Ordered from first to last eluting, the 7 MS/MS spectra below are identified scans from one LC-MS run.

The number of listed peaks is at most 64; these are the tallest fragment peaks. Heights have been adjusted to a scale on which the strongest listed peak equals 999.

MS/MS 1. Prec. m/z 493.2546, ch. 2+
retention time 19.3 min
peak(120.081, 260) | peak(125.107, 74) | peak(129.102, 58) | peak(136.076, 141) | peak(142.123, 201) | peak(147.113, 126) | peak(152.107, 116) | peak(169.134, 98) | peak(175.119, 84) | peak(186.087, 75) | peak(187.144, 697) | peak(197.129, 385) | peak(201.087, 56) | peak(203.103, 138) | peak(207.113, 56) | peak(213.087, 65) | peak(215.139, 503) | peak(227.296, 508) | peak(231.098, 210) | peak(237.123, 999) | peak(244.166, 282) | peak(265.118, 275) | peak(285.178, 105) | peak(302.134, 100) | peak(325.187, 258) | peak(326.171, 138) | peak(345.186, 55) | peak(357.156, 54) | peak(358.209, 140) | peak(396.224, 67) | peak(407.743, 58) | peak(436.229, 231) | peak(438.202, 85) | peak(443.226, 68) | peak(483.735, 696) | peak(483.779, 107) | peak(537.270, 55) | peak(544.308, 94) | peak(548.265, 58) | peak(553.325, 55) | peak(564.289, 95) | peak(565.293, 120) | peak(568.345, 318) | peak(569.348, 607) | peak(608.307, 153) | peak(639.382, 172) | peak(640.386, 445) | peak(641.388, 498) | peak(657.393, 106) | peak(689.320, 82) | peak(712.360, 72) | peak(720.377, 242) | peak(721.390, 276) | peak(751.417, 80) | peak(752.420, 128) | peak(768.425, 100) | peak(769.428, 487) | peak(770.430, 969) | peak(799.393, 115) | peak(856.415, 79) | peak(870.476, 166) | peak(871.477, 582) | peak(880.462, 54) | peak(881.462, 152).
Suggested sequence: TYLAVGSM[Oxidation]K
Confidence: 99%
Close rivals: none close
Molecular formula: C43H72N10O14S | Calculated monoisotopic mass: 984.4950 Da | Bonds covered: 5 of 8 | Source protein: Integrin alpha-4 (ITGA4, P13612)
Matched peaks: 129.10 is y_1-H2O, 136.08 is immonium Y, 147.11 is y_1, 237.12 is a_2, 265.12 is b_2, 438.20 is y_4, 537.27 is y_5, 544.31 is y_6-CH4SO, 608.31 is y_6, 657.39 is y_7-CH4SO, 721.39 is y_7

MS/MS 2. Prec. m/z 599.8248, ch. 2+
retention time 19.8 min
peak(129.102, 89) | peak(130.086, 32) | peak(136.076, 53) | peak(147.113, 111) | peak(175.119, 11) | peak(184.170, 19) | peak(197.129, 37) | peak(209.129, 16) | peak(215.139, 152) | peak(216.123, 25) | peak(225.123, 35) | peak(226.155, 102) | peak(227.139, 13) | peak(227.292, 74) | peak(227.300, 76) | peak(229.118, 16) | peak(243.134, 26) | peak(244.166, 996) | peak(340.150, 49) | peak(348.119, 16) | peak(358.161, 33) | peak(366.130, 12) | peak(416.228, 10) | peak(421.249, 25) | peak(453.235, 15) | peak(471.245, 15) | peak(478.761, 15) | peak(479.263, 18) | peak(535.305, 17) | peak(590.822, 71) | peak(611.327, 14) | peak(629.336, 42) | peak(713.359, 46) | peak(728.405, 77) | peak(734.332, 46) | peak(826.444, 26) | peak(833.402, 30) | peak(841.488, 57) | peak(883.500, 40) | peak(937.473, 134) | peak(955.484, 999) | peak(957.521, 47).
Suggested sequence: EIDLVNRDPK
Confidence: 99%
Close rivals: none close
Molecular formula: C51H87N15O18 | Calculated monoisotopic mass: 1197.6354 Da | Bonds covered: 7 of 9
Matched peaks: 129.10 is y_1-H2O, 130.09 is y_1-NH3, 147.11 is y_1, 215.14 is a_2, 225.12 is b_2-H2O, 226.16 is y_2-H2O, 227.14 is y_2-NH3, 229.12 is internal-ID, 243.13 is b_2, 244.17 is y_2, 340.15 is b_3-H2O, 358.16 is b_3, 421.25 is y_7++, 453.24 is b_4-H2O, 471.25 is b_4, 478.76 is y_8++, 479.26 is y_8++ M+1, 535.31 is y_9++, 590.82 is prec-H2O++, 611.33 is y_5-H2O, 629.34 is y_5, 728.41 is y_6, 841.49 is y_7, 937.47 is b_8-H2O, 955.48 is b_8

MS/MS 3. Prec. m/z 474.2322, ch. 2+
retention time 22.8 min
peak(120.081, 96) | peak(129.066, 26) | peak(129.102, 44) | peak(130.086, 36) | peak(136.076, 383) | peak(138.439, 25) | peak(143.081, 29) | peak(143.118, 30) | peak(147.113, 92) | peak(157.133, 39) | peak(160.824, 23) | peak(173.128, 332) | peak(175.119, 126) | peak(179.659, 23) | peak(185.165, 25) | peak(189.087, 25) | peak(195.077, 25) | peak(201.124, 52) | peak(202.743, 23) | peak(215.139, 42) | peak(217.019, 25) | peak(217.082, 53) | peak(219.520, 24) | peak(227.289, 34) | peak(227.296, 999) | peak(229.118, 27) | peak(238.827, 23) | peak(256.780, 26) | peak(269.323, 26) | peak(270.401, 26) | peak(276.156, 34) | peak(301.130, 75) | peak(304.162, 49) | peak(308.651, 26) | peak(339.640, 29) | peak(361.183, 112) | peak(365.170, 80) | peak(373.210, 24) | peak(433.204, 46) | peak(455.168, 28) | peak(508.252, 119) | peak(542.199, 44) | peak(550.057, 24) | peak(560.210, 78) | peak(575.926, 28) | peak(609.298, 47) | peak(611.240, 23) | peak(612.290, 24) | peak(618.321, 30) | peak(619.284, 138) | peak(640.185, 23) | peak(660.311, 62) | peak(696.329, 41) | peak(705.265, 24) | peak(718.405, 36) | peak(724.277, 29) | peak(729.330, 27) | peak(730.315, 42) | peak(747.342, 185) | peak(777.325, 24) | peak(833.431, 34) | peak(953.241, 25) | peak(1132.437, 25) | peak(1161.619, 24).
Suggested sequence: SIQWEER
Confidence: 99%
Close rivals: none close
Molecular formula: C41H62N12O14 | Calculated monoisotopic mass: 946.4508 Da | Bonds covered: 5 of 6 | Source protein: Secreted frizzled-related protein 4 (SFRP4, Q6FHJ7)
Matched peaks: 173.13 is a_2, 175.12 is y_1, 201.12 is b_2, 304.16 is y_2, 365.17 is y_5-H2O++, 433.20 is y_3, 619.28 is y_4, 729.33 is y_5-H2O, 730.32 is y_5-NH3, 747.34 is y_5
Probably co-isolated: HYDGSYSTFGER/3 at m/z 473.54, with 301.13 is b_2, 361.18 is y_3, 508.25 is y_4, 560.21 is b_5, 609.30 is y_5, 696.33 is y_6

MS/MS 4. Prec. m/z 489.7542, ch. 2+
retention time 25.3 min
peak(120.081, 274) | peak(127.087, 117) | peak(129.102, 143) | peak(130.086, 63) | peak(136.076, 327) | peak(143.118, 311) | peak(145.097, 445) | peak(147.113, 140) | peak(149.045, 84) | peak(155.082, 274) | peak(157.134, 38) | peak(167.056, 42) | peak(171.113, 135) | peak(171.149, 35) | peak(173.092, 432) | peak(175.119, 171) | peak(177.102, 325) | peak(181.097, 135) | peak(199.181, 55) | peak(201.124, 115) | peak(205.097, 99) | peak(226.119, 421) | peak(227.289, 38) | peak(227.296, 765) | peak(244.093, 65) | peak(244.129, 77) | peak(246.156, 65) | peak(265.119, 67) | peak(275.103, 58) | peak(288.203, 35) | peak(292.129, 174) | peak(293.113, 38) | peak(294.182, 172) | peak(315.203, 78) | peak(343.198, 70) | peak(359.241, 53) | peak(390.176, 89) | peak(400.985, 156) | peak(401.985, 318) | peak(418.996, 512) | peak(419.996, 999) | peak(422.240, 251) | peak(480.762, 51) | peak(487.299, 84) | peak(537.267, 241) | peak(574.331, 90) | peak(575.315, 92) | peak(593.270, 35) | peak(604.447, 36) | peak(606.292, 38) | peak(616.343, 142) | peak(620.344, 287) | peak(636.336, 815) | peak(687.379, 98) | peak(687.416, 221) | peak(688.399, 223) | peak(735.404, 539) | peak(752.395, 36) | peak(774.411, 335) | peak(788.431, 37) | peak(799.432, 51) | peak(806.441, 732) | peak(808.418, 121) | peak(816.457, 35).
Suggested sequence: GFSAEQIAR
Confidence: 90%
Close rivals: none close
Molecular formula: C42H67N13O14 | Calculated monoisotopic mass: 977.4930 Da | Bonds covered: 7 of 8 | Source protein: Dolichyl-diphosphooligosaccharide--protein glycosyltransferase subunit MAGT1 (MAGT1, Q9H0U3)
Matched peaks: 120.08 is immonium F, 175.12 is y_1, 177.10 is a_2, 205.10 is b_2, 246.16 is y_2, 292.13 is b_3, 359.24 is y_3, 487.30 is y_4, 616.34 is y_5, 687.38 is y_6, 774.41 is y_7
Probably co-isolated: ATAVVDGAFK/2 at m/z 489.77, with 147.11 is y_1, 173.09 is b_2, 244.13 is b_3, 294.18 is y_2, 343.20 is b_4, 422.24 is y_4, 537.27 is y_5, 636.34 is y_6, 735.40 is y_7, 806.44 is y_8

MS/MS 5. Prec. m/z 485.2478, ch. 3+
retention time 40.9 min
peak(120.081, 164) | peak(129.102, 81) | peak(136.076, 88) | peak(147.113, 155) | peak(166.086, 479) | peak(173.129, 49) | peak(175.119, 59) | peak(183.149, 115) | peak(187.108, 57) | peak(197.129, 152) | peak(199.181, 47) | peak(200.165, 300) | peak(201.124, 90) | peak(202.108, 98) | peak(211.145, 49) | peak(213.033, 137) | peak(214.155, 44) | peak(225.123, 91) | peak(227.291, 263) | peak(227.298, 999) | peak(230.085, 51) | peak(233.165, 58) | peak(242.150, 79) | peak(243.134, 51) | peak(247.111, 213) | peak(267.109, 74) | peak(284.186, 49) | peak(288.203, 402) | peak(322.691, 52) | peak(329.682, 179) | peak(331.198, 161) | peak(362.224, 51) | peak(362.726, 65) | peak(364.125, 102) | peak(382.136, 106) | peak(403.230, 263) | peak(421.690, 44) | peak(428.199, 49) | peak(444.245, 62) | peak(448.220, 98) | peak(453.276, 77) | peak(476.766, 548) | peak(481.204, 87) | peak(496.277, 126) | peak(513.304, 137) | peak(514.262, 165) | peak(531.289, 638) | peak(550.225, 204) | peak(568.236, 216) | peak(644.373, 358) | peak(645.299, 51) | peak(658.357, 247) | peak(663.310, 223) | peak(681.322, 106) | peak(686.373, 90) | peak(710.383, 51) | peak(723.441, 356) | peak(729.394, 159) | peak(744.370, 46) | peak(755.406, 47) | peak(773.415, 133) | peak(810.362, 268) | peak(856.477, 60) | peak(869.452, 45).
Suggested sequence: EHDVSLEIQDLR
Confidence: 99%
Close rivals: none close
Molecular formula: C61H100N18O23 | Calculated monoisotopic mass: 1452.7209 Da | Bonds covered: 10 of 11 | Source protein: Hyaluronan and proteoglycan link protein 3 (HAPLN3, Q96S86)
Matched peaks: 175.12 is y_1, 267.11 is b_2, 288.20 is y_2, 322.69 is y_5++, 364.13 is b_3-H2O, 382.14 is b_3, 403.23 is y_3, 481.20 is b_4, 514.26 is y_4-NH3, 531.29 is y_4, 550.23 is b_5-H2O, 568.24 is b_5, 644.37 is y_5, 663.31 is b_6-H2O, 681.32 is b_6, 755.41 is y_6-H2O, 773.42 is y_6, 810.36 is b_7

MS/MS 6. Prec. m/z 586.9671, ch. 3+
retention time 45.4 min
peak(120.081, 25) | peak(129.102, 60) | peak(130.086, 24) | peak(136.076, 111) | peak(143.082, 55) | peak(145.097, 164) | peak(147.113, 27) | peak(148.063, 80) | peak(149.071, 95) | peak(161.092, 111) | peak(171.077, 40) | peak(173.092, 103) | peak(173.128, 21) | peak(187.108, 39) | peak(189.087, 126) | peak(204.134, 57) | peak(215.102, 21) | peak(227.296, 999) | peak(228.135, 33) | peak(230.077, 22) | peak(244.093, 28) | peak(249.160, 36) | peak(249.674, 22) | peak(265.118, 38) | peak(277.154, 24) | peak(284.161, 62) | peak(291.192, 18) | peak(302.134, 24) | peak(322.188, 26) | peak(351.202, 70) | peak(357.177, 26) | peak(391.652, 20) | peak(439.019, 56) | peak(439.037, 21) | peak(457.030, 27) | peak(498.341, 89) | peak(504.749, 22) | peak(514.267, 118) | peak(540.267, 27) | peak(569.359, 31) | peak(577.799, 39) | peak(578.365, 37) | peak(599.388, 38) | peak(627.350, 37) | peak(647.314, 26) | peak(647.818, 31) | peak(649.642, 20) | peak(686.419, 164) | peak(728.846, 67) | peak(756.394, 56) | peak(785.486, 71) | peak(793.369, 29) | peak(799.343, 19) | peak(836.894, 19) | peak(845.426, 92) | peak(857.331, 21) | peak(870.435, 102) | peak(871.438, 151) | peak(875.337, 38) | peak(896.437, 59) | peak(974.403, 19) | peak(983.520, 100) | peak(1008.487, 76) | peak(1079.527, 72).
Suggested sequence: NDQEETTGVVSTPLIR
Confidence: 90%
Close rivals: none close
Molecular formula: C73H123N21O29 | Calculated monoisotopic mass: 1757.8796 Da | Bonds covered: 6 of 15 | Source protein: HLA class II histocompatibility antigen, DQ beta 1 chain (HLA-DQB1, P01920)
Matched peaks: 230.08 is b_2, 249.67 is y_4++, 291.19 is y_5-H2O++, 498.34 is y_4, 599.39 is y_5, 686.42 is y_6, 785.49 is y_7, 857.33 is b_8-H2O, 875.34 is b_8, 974.40 is b_9

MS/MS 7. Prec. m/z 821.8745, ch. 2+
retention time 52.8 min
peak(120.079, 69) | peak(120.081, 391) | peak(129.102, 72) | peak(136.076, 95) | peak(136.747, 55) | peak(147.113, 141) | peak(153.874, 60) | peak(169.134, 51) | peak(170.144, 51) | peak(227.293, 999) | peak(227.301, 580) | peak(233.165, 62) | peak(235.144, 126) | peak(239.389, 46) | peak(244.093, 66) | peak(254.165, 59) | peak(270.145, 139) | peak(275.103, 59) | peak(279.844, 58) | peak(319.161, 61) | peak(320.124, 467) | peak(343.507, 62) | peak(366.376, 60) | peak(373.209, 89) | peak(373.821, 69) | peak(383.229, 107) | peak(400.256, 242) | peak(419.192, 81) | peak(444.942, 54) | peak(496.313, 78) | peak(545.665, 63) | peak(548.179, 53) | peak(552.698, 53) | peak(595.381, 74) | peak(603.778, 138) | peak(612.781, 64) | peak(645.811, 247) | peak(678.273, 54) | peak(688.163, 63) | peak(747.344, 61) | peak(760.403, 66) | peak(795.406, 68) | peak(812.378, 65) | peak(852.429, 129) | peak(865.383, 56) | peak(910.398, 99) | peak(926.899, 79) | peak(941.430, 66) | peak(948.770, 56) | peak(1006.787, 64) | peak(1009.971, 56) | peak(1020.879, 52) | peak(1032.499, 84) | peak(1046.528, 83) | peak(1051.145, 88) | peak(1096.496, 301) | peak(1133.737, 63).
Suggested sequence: DGFVQDEGTM[Oxidation]FPVGK
Confidence: 99%
Close rivals: none close
Molecular formula: C72H107N17O25S | Calculated monoisotopic mass: 1641.7345 Da | Bonds covered: 7 of 14 | Source protein: Complement component C7 (C7, P10643)
Matched peaks: 120.08 is immonium F, 129.10 is y_1-H2O, 147.11 is y_1, 320.12 is b_3, 383.23 is y_4-NH3, 400.26 is y_4, 419.19 is b_4, 603.78 is y_11-H2O++, 612.78 is y_11++, 795.41 is y_7, 852.43 is y_8, 1032.50 is y_10-CH4SO, 1096.50 is y_10

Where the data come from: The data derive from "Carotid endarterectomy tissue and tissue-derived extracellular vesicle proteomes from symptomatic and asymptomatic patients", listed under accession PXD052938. In terms of species, the sample is from Homo sapiens. Proteins were subjected to digestion with trypsin. Spectra were acquired by HCD fragmentation; the instrument was Orbitrap Exploris 480.